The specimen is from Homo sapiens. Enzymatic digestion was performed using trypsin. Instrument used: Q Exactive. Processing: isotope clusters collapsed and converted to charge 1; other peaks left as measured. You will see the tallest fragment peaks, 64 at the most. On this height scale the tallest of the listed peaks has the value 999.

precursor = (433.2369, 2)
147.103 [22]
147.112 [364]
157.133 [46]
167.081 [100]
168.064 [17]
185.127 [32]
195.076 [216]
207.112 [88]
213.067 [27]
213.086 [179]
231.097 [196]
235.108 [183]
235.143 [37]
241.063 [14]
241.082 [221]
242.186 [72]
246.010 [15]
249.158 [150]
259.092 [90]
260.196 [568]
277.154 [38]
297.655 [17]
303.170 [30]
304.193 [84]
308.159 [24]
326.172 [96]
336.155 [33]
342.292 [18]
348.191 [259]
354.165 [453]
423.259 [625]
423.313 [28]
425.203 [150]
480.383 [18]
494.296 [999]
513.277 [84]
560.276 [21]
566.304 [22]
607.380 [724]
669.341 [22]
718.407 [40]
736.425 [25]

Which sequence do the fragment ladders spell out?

Precursor m/z 433.2369 at 2+ works out to 864.459 Da neutral mass.

Stepping through the y ions from the C-terminus, beginning from water plus a proton (19.018):
y1 147.112: +128.094 = K
y2 260.196: +113.084 = L/I
y3 423.259: +163.063 = Y
y4 494.296: +71.037 = A
y5 607.380: +113.084 = L/I
y6 736.425: +129.045 = E
How far from the last y ion to MH+? 129.04 = E

The matching peptide is EELAYLK; 864.459 Da is its calculated mass. Caveat: nothing in these steps tells L from I.

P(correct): 0.99
Fragment matches:
mz,ion
147.112,y1
157.133,internal-LA-CO
185.127,internal-LA
207.112,internal-AY-CO
231.097,a2
235.108,internal-AY
241.082,b2-H2O
242.186,y2-H2O
249.158,internal-YL-CO
259.092,b2
260.196,y2
277.154,internal-YL
304.193,y5++
348.191,internal-LAY
354.165,b3-H2O
423.259,y3
425.203,b4-H2O
494.296,y4
607.380,y5
718.407,y6-H2O
736.425,y6